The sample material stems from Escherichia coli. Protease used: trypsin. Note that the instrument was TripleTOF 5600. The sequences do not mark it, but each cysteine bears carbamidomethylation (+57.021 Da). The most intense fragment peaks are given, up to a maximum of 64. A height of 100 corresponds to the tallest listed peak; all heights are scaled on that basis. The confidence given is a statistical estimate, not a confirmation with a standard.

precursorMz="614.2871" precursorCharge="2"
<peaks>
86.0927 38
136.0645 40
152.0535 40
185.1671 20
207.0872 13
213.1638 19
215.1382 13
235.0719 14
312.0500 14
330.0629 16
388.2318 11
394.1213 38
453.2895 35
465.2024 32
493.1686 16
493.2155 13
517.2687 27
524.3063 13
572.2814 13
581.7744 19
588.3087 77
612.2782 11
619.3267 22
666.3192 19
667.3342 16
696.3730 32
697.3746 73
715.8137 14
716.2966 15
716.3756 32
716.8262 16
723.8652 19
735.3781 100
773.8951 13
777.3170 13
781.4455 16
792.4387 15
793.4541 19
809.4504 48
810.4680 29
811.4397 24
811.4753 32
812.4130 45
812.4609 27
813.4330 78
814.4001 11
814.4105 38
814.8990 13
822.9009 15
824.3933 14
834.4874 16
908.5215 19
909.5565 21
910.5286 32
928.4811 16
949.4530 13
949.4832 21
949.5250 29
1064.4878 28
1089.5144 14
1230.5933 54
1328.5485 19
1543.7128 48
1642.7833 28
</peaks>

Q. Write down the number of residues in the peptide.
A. It has 10 residues.

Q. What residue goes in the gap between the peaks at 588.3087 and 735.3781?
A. The step is 147.0694; phenylalanine (F) has residue mass 147.0684 and matches it.

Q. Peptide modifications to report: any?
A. None.

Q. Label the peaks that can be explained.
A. y3 at 388.23, y4 at 517.27, y5 at 588.31, y6 at 735.38, y8 at 949.48, y9 at 1064.49, b3 at 394.12

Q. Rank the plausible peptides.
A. YDDVFAEVNR, probability 99%

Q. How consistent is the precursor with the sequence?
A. Theory gives m/z 614.2857; the error is then +2.3 ppm.

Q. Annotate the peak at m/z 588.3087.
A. Ion: y5. m/z: 588.3087. Corresponds to the last 5 residues (AEVNR), charge 1+.

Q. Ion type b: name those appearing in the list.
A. b3.

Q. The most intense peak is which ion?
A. The peak at m/z 735.3781 is y6: the last 6 residues (FAEVNR), charge 1+.